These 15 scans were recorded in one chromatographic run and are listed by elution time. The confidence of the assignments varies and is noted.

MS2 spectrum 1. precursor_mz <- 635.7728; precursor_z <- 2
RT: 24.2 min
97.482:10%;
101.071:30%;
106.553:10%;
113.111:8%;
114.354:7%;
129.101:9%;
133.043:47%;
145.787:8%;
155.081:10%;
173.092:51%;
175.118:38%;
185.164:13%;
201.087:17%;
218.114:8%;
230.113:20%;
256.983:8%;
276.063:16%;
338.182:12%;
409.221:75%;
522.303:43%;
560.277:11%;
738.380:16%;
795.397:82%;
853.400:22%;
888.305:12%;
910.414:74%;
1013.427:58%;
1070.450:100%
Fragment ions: y1 at 175.12, y2 at 338.18, y3 at 409.22, y4 at 522.30, y6 at 795.40, y7 at 910.41, y8 at 1070.45, b2 at 201.09, a2 at 173.09, C(cam)D internal at 276.06, immonium C(cam) at 133.04
First choice: AEC(cam)DSE(cam)IAYR (prob. 60%); AEC(cam)D(cam)SEIAYR (prob. 10%); another sequence or form (prob. 30%)
These differ only in where the modification sits.

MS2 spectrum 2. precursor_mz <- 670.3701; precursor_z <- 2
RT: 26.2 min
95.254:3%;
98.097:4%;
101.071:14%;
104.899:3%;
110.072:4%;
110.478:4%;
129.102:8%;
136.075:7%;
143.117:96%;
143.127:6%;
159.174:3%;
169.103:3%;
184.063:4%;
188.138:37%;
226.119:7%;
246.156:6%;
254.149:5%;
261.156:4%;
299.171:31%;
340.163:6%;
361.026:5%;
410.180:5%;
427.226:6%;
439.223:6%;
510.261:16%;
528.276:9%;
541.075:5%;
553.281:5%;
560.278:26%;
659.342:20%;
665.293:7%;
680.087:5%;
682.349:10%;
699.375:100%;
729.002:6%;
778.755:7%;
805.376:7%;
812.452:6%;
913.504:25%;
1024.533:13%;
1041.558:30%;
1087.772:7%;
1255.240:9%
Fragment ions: y2 at 261.16, y6 at 699.38, y7 at 812.45, y8 at 913.50, y9 at 1041.56, b2 at 299.17, b3 at 427.23, b4 at 528.28, y1-H2O at 129.10, y6-NH3 at 682.35, y9-NH3 at 1024.53, b4-H2O at 510.26, a1 at 143.12, PQ internal at 226.12, PQN internal at 340.16, immonium Q at 101.07
First choice: (cam)-IQQTLPQNVNK (prob. 75%); another sequence or form (prob. 25%)

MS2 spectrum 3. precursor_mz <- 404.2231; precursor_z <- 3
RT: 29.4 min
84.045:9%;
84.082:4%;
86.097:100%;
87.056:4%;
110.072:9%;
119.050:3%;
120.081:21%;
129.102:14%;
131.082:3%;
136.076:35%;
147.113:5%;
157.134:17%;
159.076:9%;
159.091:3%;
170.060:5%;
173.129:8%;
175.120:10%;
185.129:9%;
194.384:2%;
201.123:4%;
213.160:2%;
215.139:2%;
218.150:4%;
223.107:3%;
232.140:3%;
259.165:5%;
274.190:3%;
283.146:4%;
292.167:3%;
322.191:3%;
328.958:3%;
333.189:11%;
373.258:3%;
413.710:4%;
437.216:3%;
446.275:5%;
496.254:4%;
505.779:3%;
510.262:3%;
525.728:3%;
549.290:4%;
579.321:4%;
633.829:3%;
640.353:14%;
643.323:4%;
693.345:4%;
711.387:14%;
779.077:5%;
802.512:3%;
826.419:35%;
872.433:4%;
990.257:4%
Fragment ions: no assignments
First choice: no reliable match

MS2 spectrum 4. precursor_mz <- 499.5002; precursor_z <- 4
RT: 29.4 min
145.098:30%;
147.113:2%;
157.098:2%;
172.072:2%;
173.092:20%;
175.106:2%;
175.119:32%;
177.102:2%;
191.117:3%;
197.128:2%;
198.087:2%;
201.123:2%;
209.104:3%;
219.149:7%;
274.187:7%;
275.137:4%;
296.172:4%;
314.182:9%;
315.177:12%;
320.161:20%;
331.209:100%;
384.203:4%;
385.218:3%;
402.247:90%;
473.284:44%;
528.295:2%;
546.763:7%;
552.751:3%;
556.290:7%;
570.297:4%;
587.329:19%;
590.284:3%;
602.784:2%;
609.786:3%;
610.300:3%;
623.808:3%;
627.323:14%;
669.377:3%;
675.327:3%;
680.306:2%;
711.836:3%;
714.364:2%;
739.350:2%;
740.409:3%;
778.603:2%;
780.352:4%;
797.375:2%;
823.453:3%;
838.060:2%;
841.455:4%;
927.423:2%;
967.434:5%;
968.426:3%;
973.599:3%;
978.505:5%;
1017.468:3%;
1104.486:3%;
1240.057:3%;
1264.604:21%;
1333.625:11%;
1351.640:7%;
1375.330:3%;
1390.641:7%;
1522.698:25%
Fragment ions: y1 at 175.12, y2 at 274.19, y3 at 331.21, y4 at 402.25, y5 at 473.28, y6 at 587.33, y11 at 1017.47, b2 at 173.09, b3 at 320.16, b5 at 556.29, b6 at 627.32, b7 at 740.41, b8 at 841.46, b9 at 978.51, b12 at 1264.60, b13 at 1351.64, b15 at 1522.70, b16++ at 797.38, y3-NH3 at 314.18, y4-NH3 at 385.22, y6-NH3 at 570.30, y15-NH3++ at 711.84, b8-H2O at 823.45, b12-H2O++ at 623.81, b13-H2O at 1333.63, b14-H2O at 1390.64, a2 at 145.10, a5 at 528.30, GV internal at 157.10, GN internal at 172.07, HA internal at 209.10, FVH internal at 384.20
First choice: TAFVHALTHN(deam)GNSGNAAGVR (prob. 70%); TAFVHALTHNGN(deam)SGNAAGVR (prob. 25%)
These differ only in where the modification sits.

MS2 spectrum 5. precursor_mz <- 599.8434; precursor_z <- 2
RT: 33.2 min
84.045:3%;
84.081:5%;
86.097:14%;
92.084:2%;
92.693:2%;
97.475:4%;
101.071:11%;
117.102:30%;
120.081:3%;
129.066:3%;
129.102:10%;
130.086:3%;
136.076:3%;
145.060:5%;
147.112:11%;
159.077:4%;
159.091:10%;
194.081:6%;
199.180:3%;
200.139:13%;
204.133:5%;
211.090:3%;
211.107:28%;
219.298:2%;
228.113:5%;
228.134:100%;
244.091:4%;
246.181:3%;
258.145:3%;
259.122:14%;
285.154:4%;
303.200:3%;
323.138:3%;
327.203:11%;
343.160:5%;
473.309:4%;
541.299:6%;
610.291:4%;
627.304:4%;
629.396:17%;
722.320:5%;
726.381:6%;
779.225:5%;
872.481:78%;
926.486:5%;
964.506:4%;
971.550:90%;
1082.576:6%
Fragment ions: y1 at 147.11, y2 at 246.18, y4 at 473.31, y6 at 629.40, y8 at 872.48, y9 at 971.55, b2 at 228.13, b3 at 327.20, b6 at 627.30, b7 at 726.38, y1-H2O at 129.10, y1-NH3 at 130.09, y10-NH3 at 1082.58, y10-H2O++ at 541.30, b2-NH3 at 211.11, a2 at 200.14, GE(cam) internal at 244.09, QVG internal at 285.15, VGE(cam) internal at 343.16, immonium Q-NH3 at 84.05, immonium K-NH3 at 84.08, immonium Q at 101.07
First choice: VQVGE(cam)GVQVVK (prob. 75%); another sequence or form (prob. 25%)

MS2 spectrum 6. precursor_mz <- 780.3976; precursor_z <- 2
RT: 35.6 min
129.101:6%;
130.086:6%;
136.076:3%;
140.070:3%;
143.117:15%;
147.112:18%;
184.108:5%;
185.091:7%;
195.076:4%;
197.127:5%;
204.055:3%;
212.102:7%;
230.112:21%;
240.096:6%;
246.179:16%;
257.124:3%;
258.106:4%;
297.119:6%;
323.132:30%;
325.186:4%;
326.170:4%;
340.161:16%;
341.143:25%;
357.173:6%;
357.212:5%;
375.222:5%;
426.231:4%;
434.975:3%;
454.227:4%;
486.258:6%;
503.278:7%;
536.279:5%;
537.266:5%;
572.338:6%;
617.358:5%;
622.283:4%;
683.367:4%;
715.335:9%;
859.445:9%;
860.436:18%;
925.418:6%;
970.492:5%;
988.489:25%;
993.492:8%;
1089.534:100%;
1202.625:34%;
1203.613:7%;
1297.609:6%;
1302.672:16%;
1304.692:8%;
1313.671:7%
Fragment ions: y1 at 147.11, y2 at 246.18, y3 at 375.22, y4 at 503.28, y7 at 859.45, y8 at 988.49, y9 at 1089.53, y10 at 1202.63, b2 at 230.11, y1-H2O at 129.10, y1-NH3 at 130.09, y3-H2O at 357.21, y4-NH3 at 486.26, y8-H2O at 970.49, b2-H2O at 212.10, b3-H2O at 340.16, b3-NH3 at 341.14, b4-NH3 at 454.23, QE-H2O internal at 240.10, QE internal at 258.11, DQI internal at 357.17
First choice: QTQLTQ(deam)DQIQEVK (prob. 65%); QTQLTQDQ(deam)IQEVK (prob. 20%); QTQLTQDQIQ(deam)EVK (prob. 5%)
These differ only in where the modification sits.

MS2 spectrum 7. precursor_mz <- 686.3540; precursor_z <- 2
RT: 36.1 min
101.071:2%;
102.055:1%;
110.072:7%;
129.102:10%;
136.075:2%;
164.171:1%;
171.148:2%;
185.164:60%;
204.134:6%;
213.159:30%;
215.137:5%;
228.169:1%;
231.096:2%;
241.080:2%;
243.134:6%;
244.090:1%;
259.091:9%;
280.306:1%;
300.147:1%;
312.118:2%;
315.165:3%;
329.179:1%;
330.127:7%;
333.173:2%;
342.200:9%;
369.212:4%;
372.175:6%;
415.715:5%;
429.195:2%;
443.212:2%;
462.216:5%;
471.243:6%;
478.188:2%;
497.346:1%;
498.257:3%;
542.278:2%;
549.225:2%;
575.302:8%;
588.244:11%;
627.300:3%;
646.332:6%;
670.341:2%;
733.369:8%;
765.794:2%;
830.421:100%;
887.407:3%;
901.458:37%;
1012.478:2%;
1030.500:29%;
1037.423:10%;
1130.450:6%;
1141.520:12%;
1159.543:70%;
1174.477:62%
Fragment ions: y2 at 333.17, y3 at 462.22, y4 at 575.30, y5 at 646.33, y6 at 733.37, y7 at 830.42, y7++ at 415.72, y8 at 901.46, y9 at 1030.50, y10 at 1159.54, b2 at 213.16, b3 at 342.20, b4 at 471.24, b5 at 542.28, y1-H2O at 129.10, y2-H2O at 315.17, y10-H2O at 1141.52, a2 at 185.16, IE-CO internal at 215.14, EE-CO internal at 231.10, EE-H2O internal at 241.08, IE internal at 243.13, EE internal at 259.09, EEA-H2O internal at 312.12, EEA internal at 330.13, PSAL internal at 369.21, IEE internal at 372.18, LEE(cam) internal at 429.20, IEEA internal at 443.21, PSALE internal at 498.26, immonium E at 102.06
First choice: VIEEAPSALEE(cam)K (prob. 75%); another sequence or form (prob. 25%)

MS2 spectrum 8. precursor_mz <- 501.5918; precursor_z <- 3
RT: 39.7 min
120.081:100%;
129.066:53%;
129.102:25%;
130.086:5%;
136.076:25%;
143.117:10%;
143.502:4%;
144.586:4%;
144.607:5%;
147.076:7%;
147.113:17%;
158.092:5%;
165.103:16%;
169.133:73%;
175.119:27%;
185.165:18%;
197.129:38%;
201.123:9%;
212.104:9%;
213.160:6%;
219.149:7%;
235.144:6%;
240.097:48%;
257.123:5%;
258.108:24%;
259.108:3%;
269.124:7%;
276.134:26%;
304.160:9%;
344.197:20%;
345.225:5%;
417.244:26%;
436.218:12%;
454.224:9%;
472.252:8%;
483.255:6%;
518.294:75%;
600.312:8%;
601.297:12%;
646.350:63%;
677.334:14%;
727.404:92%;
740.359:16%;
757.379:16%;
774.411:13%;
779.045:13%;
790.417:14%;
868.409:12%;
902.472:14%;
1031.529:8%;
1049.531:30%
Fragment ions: y1 at 175.12, y2 at 304.16, y3 at 417.24, y4 at 518.29, y5 at 646.35, y6 at 774.41, y7 at 902.47, y8 at 1049.53, b2 at 258.11, b4 at 454.22, b5 at 601.30, y1-NH3 at 158.09, y6-NH3 at 757.38, y8-H2O at 1031.53, b2-H2O at 240.10, b4-H2O at 436.22, PV-CO internal at 169.13, PV internal at 197.13, QQ internal at 257.12, FQ internal at 276.13, PVF internal at 344.20, PVFQ internal at 472.25, PVFQQ internal at 600.31, immonium F at 120.08
First choice: QQ(deam)PVFQQQTLER (prob. 50%); Q(deam)QPVFQQQTLER (prob. 45%)
These differ only in where the modification sits.

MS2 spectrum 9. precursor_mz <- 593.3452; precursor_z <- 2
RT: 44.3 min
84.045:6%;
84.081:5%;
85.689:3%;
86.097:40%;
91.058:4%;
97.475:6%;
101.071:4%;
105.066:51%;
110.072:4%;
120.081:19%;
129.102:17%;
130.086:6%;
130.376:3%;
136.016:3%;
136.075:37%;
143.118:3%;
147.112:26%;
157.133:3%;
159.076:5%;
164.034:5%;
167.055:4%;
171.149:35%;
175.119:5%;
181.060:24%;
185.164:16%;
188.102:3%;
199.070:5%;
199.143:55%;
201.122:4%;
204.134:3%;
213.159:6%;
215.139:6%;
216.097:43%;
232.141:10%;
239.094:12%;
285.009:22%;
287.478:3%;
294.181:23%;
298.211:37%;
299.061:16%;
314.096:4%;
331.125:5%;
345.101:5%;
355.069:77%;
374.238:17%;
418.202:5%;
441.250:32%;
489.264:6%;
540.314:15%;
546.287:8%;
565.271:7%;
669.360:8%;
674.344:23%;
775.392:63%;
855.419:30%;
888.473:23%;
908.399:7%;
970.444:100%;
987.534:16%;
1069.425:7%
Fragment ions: y1 at 147.11, y2 at 204.13, y4 at 374.24, y5 at 489.26, y6 at 546.29, y8 at 674.34, y9 at 775.39, y10 at 888.47, y11 at 987.53, b2 at 199.14, b3 at 298.21, y1-H2O at 129.10, y1-NH3 at 130.09, a2 at 171.15, immonium K-NH3 at 84.08, immonium L/I at 86.10
First choice: VVVITGAGN(deam)GLGK (prob. 99%)
Intensity explained: 37% | Residues the ladder does not order: G6-A7, G10-L11

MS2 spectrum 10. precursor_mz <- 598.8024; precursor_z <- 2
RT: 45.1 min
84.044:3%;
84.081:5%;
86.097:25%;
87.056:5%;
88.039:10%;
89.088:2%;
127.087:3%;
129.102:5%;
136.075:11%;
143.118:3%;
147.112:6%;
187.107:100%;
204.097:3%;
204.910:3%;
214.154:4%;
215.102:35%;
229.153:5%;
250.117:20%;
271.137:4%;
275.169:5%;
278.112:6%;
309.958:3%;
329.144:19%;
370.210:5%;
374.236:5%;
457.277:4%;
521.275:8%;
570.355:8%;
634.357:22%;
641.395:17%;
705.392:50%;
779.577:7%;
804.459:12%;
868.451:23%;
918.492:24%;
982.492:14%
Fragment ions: y1 at 147.11, y3 at 275.17, y4 at 374.24, y5 at 521.28, y6 at 634.36, y7 at 705.39, y8 at 868.45, y9 at 982.49, b2 at 215.10, b3 at 329.14, y1-H2O at 129.10, y5-CH4SO at 457.28, y6-CH4SO at 570.36, y7-CH4SO at 641.40, y8-CH4SO at 804.46, a1 at 88.04, a2 at 187.11, NY-CO internal at 250.12, NY internal at 278.11, immonium K-NH3 at 84.08, immonium L/I at 86.10, immonium N at 87.06, immonium Y at 136.08
First choice: DVNYALM(ox)VGAK (prob. 99%)
Intensity explained: 85% | Residues the ladder does not order: D1-V2, G9-A10

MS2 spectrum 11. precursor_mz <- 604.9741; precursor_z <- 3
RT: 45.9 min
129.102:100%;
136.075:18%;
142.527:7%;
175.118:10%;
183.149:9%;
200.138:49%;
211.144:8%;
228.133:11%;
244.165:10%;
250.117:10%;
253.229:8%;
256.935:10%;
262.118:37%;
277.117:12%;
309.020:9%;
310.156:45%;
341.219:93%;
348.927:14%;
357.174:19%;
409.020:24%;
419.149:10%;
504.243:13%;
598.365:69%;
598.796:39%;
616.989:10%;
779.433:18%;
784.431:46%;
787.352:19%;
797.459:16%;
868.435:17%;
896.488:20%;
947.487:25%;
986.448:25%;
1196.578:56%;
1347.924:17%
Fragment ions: y6 at 787.35, y8 at 986.45, y10 at 1196.58, y10++ at 598.80, b2 at 228.13, b3 at 357.17, b4 at 504.24, a1 at 129.10, a2 at 200.14
First choice: (cam)-VAEFIPLAQQSC(cam)QHK (prob. 35%); another sequence or form (prob. 65%)

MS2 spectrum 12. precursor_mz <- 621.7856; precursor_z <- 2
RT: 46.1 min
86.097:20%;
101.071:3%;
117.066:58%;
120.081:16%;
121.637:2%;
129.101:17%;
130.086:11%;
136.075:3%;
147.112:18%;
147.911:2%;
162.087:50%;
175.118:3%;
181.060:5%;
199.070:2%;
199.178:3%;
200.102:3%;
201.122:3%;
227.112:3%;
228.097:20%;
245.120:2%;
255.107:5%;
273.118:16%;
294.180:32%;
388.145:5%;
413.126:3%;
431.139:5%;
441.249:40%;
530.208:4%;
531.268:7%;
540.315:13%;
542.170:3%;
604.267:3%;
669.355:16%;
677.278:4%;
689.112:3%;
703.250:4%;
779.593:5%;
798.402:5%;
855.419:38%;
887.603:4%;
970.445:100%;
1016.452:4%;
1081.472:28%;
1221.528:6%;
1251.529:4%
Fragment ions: y1 at 147.11, y2 at 294.18, y3 at 441.25, y4 at 540.32, y5 at 669.36, y6 at 798.40, y7 at 855.42, y8 at 970.45, b2 at 273.12, b3 at 388.15, b6 at 703.25, y1-H2O at 129.10, y1-NH3 at 130.09, y9-NH3 at 1081.47, b2-H2O at 255.11, a1 at 117.07, a2 at 245.12, DGEE internal at 431.14, immonium Q at 101.07, immonium F at 120.08
First choice: (cam)-SQDGEEVFFK (prob. 75%); another sequence or form (prob. 25%)

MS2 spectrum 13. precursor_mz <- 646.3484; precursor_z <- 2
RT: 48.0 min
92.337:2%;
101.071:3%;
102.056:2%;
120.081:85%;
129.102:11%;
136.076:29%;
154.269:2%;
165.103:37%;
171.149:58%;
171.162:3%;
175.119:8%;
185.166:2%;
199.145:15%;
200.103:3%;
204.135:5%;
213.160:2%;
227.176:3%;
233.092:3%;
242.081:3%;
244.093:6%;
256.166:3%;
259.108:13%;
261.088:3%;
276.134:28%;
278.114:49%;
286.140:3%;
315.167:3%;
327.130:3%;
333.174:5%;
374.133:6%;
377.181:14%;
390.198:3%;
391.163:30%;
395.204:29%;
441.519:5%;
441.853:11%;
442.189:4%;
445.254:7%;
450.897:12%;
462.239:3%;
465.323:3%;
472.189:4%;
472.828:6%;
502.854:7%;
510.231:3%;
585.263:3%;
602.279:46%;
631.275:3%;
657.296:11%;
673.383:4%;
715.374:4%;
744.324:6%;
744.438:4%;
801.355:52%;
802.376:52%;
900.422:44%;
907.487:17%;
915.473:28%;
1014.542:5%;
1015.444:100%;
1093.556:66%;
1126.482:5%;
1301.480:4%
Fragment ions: y2 at 333.17, y5 at 673.38, y6 at 744.44, y7 at 907.49, y9 at 1093.56, b2 at 199.15, b3 at 256.17, y1-H2O at 129.10, y2-H2O at 315.17, a2 at 171.15, VGE internal at 286.14, YANI internal at 462.24, immonium E at 102.06, immonium Y at 136.08
First choice: VVGEYANILE(cam)K (prob. 75%); another sequence or form (prob. 25%)

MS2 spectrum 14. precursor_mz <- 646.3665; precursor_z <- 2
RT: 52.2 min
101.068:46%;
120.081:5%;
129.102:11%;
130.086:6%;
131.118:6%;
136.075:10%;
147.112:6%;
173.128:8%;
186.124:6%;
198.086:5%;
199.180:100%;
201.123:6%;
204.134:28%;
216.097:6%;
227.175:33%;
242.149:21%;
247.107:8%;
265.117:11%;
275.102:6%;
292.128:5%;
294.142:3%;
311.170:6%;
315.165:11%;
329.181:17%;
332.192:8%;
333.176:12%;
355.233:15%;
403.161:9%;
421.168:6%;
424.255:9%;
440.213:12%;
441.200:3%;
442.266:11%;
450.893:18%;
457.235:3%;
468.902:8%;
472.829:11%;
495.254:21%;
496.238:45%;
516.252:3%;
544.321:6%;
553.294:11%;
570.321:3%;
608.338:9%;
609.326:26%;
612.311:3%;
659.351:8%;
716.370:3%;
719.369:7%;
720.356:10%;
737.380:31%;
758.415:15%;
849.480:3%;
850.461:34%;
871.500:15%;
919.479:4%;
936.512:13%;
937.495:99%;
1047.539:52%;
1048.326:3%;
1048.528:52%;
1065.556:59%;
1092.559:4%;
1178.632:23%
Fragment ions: y1 at 147.11, y2 at 204.13, y3 at 333.18, y4 at 496.24, y5 at 609.33, y6 at 737.38, y7 at 850.46, y8 at 937.50, y9 at 1065.56, y10 at 1178.63, b2 at 227.18, b3 at 355.23, b4 at 442.27, y1-H2O at 129.10, y1-NH3 at 130.09, y2-H2O at 186.12, y3-H2O at 315.17, y6-NH3 at 720.36, y8-H2O at 919.48, y9-H2O at 1047.54, y9-NH3 at 1048.53, b4-H2O at 424.26, a2 at 199.18, SL-CO internal at 173.13, QS-H2O internal at 198.09, SL internal at 201.12, QS internal at 216.10, LQ internal at 242.15, LQS-H2O internal at 311.17, LQS internal at 329.18, immonium Y at 136.08
First choice: ILQSLQIYQ(deam)GK (prob. 95%)
Intensity explained: 72% | Residues the ladder does not order: none

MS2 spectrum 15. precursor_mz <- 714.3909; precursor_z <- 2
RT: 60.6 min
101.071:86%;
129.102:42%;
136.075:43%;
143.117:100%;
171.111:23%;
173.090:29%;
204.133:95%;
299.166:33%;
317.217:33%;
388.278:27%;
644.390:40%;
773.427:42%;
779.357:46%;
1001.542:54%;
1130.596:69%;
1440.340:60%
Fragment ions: no assignments
First choice: unassigned

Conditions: Species: Paramecium tetraurelia. Protease: trypsin. MS instrument: timsTOF Pro 2.